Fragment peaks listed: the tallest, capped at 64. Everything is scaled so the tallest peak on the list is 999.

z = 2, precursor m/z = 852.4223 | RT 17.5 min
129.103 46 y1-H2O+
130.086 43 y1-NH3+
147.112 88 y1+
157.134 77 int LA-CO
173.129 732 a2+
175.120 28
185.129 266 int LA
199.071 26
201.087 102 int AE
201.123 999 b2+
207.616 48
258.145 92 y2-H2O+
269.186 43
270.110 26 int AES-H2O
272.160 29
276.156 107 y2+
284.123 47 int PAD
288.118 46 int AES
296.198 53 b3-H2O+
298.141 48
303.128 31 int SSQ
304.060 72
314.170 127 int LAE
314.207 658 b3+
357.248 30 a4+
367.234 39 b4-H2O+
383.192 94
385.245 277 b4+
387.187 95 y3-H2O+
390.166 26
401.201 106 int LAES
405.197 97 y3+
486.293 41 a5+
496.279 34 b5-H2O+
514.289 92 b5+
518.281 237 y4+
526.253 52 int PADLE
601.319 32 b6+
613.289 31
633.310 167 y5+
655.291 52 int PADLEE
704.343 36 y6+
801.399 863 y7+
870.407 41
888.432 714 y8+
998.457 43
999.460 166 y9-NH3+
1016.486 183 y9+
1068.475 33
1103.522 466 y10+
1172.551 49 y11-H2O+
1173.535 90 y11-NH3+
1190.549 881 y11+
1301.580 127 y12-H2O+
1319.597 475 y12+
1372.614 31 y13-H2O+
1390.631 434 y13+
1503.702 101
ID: SILAESSQSPADLEEK [99%]
Modifications: none
Molecular formula: C71H118N18O30
Mass error: +2.3 ppm
Matched intensity: 93%
Bonds covered: 14 of 15
Organism: Homo sapiens
Precursor neutral mass: 1702.830 Da

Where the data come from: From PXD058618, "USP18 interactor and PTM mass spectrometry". Source organism: Homo sapiens. Recorded for this sample: strain: HEK293T; material: cells (immunoprecipitate gel band); extract: anti-FLAG immunoprecipitation. The peptides result from digestion with trypsin. MS2 spectra: HCD, acquired on Q Exactive HF.